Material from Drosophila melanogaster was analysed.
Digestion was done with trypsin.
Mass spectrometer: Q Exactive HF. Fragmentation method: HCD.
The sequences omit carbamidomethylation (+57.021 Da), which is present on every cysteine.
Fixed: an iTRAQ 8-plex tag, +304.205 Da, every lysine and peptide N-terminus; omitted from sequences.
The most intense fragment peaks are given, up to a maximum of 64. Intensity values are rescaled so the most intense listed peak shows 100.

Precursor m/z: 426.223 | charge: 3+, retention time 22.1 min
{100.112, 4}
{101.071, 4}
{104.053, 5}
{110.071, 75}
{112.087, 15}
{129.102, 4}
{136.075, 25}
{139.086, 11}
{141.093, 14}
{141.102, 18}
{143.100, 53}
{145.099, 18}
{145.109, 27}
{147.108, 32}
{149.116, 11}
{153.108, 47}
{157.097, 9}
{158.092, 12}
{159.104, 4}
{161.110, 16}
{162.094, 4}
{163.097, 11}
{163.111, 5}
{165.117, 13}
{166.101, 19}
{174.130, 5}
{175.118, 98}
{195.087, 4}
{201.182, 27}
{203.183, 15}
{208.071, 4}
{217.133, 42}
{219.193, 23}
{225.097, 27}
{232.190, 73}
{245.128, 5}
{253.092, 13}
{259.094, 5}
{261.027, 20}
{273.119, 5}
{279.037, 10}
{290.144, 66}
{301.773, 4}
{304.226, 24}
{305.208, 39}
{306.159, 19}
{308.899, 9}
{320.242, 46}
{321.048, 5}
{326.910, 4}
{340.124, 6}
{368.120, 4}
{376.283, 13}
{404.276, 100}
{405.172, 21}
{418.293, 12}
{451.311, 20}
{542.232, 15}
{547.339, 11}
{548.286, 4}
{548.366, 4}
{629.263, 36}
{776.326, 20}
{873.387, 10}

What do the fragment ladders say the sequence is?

Precursor neutral mass is 1275.647 Da (m/z 426.223, charge state 3+).

y-ion series, C-terminus onward, starting at 19.018 (water plus a proton):
y1 175.118: +156.100 = R
y2 290.144: +115.026 = D
y3 405.172: +115.028 = D
y4 542.232: +137.060 = H
y5 629.263: +87.031 = S
y6 776.326: +147.063 = F
y7 873.387: +97.061 = P
The whole peptide (MH+) lies 403.27 above the last y ion, matching V with the terminal +304.21

The peptide VPFSHDDR is the match, with a theoretical mass of 1275.651 Da.

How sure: 99%
Fragment assignments:
* 110.07 = Imm-H
* 112.09 = Imm-R-NH3
* 158.09 = y1-NH3
* 175.12 = y1
* 273.12 = y2-NH3
* 290.14 = y2
* 340.12 = int(SHD)
* 368.12 = int(HDD)
* 376.28 = a1
* 404.28 = b1
* 405.17 = y3
* 542.23 = y4
* 629.26 = y5
* 776.33 = y6
* 873.39 = y7